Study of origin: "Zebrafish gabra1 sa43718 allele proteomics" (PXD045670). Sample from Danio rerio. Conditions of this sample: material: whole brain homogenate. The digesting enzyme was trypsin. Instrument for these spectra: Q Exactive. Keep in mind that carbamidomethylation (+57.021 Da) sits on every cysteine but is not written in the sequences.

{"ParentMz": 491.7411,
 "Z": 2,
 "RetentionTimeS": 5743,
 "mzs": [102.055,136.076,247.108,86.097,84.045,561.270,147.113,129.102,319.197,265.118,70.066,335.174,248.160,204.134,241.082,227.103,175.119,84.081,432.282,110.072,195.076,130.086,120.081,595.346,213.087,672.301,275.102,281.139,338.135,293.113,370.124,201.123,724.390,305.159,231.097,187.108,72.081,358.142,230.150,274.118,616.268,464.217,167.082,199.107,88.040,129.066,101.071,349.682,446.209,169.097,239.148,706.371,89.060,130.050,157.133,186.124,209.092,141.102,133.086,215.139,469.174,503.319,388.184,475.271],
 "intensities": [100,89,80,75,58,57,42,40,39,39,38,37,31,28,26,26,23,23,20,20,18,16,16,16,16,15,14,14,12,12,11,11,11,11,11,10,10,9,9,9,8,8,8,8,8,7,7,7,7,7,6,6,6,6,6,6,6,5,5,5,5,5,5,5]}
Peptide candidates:
  EEEYLATK | near certain
Mods: none | Calculated mass: 981.4655 Da | Matched intensity: 48% | Backbone bonds with an ion: 6 of 7 | Protein match: Titin isoform X1 (ttn.2, A0AC58GHF7) | Position in protein: 30796-30803 | Measured neutral mass: 981.468 Da | Order not fixed by the main ion series: none
Fragment assignments: 102.055 (a1), 136.076 (immonium Y), 86.097 (immonium L/I), 84.045 (immonium E-H2O), 147.113 (y1), 129.102 (y1-H2O), 319.197 (y3), 248.160 (y2), 241.082 (b2-H2O), 84.081 (immonium K-NH3), 432.282 (y4), 130.086 (y1-NH3), 595.346 (y5), 370.124 (b3-H2O), 724.390 (y6), 231.097 (a2), 230.150 (y2-H2O), 706.371 (y6-H2O)